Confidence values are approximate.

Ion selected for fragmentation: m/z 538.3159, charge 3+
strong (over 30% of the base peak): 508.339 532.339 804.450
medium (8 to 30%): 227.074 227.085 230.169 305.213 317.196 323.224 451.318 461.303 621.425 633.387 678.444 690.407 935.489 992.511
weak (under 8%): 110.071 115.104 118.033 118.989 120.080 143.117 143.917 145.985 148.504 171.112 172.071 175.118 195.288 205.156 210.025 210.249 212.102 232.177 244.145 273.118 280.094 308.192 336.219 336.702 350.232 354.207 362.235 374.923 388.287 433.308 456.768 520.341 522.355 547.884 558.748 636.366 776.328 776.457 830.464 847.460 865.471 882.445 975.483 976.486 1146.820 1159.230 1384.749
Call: [TMTpro]-GVATGNMGIGK[TMTpro], confident, 99%
PTMs: a TMTpro tag on the N-terminus and a TMTpro tag on K11; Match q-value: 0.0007
Interpreted peaks: 451.318 -> y1 | 508.339 -> y2 | 621.425 -> y3 | 678.444 -> y4 | 362.235 -> b1 | 461.303 -> b2 | 532.339 -> b3 | 633.387 -> b4 | 690.407 -> b5 | 804.450 -> b6 | 935.489 -> b7 | 992.511 -> b8 | 975.483 -> b8-NH3 | 433.308 -> a2 | 776.457 -> a6 | 143.117 -> int. VA-CO | 171.112 -> int. VA | 172.071 -> int. GN | 273.118 -> int. TGN | 305.213 -> intact tag

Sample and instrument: The protease here was trypsin. Which instrument? Orbitrap Exploris 480. The peak lists were processed by MaxQuant, which moves fragments of known charge to their 1+ m/z.